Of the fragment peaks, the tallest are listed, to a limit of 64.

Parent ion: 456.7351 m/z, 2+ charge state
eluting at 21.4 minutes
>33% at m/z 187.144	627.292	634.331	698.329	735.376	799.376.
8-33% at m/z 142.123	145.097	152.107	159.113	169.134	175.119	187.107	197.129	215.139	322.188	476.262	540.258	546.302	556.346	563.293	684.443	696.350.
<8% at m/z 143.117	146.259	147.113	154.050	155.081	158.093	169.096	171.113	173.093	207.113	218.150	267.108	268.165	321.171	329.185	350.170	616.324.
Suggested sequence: LTASAM[Oxidation]FR 99%
Modifications: oxidation on M6
Elemental formula: C39H65N11O12S
Calculated monoisotopic mass: 911.4535 Da
Precursor error: +2.4 ppm
Intensity explained: 72%
Backbone bonds with an ion: 6 of 7
Termini: one end was not made by the enzyme
Order not shown by the fragments: A5-M6
Fragment ions: y6-CH4SO+ at 634.331; y6+ at 698.329; a2+ at 187.144; y5+ at 627.292; y7-CH4SO+ at 735.376; y7+ at 799.376; y5-CH4SO+ at 563.293; b2-H2O+ at 197.129; b2+ at 215.139; y1+ at 175.119; y4+ at 540.258; y2+ at 322.188; y4-CH4SO+ at 476.262; int. TA-CO at 145.097; b3-H2O+ at 268.165; int. TA-H2O at 155.081; int. TA at 173.093; y1-NH3+ at 158.093

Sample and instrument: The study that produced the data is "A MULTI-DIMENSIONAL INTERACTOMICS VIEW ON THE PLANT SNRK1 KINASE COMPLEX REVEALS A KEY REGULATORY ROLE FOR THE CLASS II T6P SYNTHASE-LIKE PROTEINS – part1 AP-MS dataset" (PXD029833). Species: Arabidopsis thaliana. The study maps the protein interaction landscape of the plant SnRK1 kinase complex in Arabidopsis. This part holds affinity purification–mass spectrometry runs of GSrhino-tagged SnRK1 subunits and interactors, expressed in cell cultures or seedlings, with some experiments using DSP cross-linking or digitonin. Digestion of the proteins employed trypsin.